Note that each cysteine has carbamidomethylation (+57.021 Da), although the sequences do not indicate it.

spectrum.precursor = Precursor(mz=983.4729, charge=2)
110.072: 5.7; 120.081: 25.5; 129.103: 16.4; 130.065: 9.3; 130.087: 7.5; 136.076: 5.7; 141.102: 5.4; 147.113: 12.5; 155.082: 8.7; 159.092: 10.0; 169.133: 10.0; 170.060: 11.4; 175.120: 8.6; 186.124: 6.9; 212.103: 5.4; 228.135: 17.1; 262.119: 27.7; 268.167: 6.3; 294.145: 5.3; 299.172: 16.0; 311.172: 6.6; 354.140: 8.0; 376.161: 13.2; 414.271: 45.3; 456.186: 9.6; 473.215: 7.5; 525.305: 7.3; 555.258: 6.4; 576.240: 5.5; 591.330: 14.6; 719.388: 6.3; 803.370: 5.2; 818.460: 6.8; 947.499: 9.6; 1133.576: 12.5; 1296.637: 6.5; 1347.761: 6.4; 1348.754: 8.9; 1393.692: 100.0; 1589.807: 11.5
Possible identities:
- FNNPVPYWEVQPATFR isolated at M+1	leaning, 80%
- FNN[+0.9840]PVPYWEVQPATFR	doubtful, 5%
Taxon: Homo sapiens; Observed mass: 1964.931 Da (M+1 peak)
Ion assignments for the leading candidate:
- y11, 1393.692
- b2, 262.119
- Imm-F, 120.081
- int(VQ), 228.135
- y5, 591.330
- b3, 376.161
- y9, 1133.576
- y13, 1589.807
- Imm-W, 159.092
- b4-NH3, 456.186
- y8, 947.499
- y1, 175.120
- b4, 473.215
- y7, 818.460
- int(NPV), 311.172
- y10, 1296.637
- b5-NH3, 555.258
- y6, 719.388
- Imm-Y, 136.076
- int(NP), 212.103
- int(PYWEVQ), 803.370

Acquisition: In terms of species, the sample is from Homo sapiens. Recorded for this sample: material: liver tissue; method: LC-MS/MS, Q Exactive HF. The experiment used HCD for fragmentation.